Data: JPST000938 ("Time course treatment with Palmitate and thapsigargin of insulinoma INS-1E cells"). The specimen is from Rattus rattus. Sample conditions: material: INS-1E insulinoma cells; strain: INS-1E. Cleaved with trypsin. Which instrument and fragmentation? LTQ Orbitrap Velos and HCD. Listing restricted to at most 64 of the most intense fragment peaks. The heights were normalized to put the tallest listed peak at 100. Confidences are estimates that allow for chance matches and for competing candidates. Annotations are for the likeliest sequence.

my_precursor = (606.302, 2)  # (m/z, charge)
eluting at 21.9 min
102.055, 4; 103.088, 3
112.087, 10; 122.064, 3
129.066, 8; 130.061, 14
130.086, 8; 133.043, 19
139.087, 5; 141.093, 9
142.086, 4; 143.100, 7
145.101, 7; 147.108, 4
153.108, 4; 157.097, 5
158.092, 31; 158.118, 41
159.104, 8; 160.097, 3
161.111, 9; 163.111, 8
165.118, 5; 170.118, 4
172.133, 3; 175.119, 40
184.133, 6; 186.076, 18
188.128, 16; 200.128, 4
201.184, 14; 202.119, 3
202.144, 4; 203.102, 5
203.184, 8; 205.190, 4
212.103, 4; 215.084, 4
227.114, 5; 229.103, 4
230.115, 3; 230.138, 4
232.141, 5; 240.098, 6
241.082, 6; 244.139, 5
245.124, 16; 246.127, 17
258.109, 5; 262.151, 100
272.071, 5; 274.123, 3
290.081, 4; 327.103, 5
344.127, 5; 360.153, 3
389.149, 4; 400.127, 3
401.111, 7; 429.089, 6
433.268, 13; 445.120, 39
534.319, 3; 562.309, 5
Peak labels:
| m/z | ion |
|---|---|
| 175.119 | y(1) |
| 262.151 | y(2) |
| 433.268 | b(1) |
| 562.309 | b(2) |
| 158.092 | y(1)-NH3 |
| 244.139 | y(2)-H2O |
| 245.124 | y(2)-NH3 |
| 360.153 | y(3)-NH3 |
| 534.319 | a(2) |
| 389.149 | internal C(cam)LD |
| 102.055 | imm E |
| 112.087 | imm R-NH3 |
| 133.043 | imm C(cam) |
Top hit: (itraq8)-QEC(cam)LDSR, probability 0.98
Mods: an iTRAQ 8-plex tag on the N-terminus and carbamidomethylation on C3; Molecular formula: C41[13C]7H82N15[15N]O18S; Calculated mass: 1210.5919 Da; Share of listed intensity explained: 40%; Bond coverage: 4 of 6; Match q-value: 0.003; Order taken from the database: C3-D5